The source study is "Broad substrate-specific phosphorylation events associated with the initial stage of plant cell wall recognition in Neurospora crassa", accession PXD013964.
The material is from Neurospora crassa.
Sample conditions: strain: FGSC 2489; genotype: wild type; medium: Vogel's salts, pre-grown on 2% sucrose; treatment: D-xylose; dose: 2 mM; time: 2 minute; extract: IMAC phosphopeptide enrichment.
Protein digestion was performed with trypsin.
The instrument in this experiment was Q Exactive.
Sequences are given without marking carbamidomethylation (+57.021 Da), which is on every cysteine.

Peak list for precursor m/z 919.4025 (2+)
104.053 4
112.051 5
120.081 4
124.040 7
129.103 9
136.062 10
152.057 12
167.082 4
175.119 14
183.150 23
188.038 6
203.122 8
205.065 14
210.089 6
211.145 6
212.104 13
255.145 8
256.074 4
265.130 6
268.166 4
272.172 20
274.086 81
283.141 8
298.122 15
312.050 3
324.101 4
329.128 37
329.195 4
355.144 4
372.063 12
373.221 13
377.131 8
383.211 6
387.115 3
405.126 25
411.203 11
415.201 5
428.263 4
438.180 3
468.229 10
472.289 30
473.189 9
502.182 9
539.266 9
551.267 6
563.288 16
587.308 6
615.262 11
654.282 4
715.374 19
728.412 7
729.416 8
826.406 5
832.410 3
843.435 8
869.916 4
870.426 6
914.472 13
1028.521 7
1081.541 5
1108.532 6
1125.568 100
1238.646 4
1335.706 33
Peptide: GM(+15.99)S(+79.97)MPIPNAQGADVTPR, 0.99
Formula: C72H121N22O28PS2
Theoretical neutral mass: 1836.7900 Da
Precursor mass error: +0.3 ppm
Bond coverage: 13 of 16
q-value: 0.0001
Neutral mass: 1836.790 Da
Residues whose order the peaks leave open: G1-M2, G11-D13
Peak identities:
104.053 4 Imm-M
112.051 5 unknown
120.081 4 unknown
124.040 7 unknown
129.103 9 unknown
136.062 10 unknown
152.057 12 unknown
167.082 4 unknown
175.119 14 y1
183.150 23 int. PI-CO
188.038 6 unknown
203.122 8 unknown
205.065 14 b2
210.089 6 unknown
211.145 6 int. PI
212.104 13 int. PN
255.145 8 y2-NH3
256.074 4 unknown
265.130 6 unknown
268.166 4 unknown
272.172 20 y2
274.086 81 b3-H3PO4
283.141 8 int. PNA
298.122 15 unknown
312.050 3 unknown
324.101 4 unknown
329.128 37 unknown
329.195 4 unknown
355.144 4 unknown
372.063 12 b3
373.221 13 y3
377.131 8 unknown
383.211 6 unknown
387.115 3 unknown
405.126 25 b4-H3PO4
411.203 11 int. PNAQ
415.201 5 unknown
428.263 4 unknown
438.180 3 unknown
468.229 10 unknown
472.289 30 y4
473.189 9 unknown
502.182 9 b5-H3PO4
539.266 9 unknown
551.267 6 unknown
563.288 16 y11++
587.308 6 unknown
615.262 11 b6-H3PO4
654.282 4 unknown
715.374 19 y7
728.412 7 unknown
729.416 8 unknown
826.406 5 y8-NH3
832.410 3 unknown
843.435 8 y8
869.916 4 unknown
870.426 6 unknown
914.472 13 y9
1028.521 7 y10
1081.541 5 unknown
1108.532 6 y11-NH3
1125.568 100 y11
1238.646 4 y12
1335.706 33 y13